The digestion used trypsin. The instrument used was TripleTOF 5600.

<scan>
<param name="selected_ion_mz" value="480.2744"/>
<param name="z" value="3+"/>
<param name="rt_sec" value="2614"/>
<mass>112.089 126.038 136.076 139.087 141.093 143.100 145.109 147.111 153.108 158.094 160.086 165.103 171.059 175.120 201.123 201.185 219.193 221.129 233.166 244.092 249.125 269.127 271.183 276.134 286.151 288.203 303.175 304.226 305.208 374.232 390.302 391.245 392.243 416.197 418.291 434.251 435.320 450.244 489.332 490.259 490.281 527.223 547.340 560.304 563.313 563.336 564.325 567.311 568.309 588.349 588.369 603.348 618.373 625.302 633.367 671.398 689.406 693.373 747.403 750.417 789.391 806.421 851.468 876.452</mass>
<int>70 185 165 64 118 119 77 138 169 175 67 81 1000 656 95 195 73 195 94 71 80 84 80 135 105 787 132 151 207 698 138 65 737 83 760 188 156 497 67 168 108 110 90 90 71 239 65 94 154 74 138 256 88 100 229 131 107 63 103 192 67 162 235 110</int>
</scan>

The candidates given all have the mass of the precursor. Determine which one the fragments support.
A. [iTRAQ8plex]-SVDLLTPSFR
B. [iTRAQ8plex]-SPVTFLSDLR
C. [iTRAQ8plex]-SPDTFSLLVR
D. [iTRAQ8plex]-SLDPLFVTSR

Pick B, [iTRAQ8plex]-SPVTFLSDLR. How many b and y ions match? 2 for A, 9 for B, 2 for C and 2 for D.

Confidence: confident
Peak identities:
| m/z | ion |
|---|---|
| 288.203 | y2 |
| 392.243 | b1 |
| 175.120 | y1 |
| 603.348 | y5 |
| 851.468 | y7 |
| 750.417 | y6 |
| 158.094 | y1-NH3 |
| 490.259 | y4 |
| 588.369 | b3 |
| 671.398 | b4-H2O |
| 689.406 | b4 |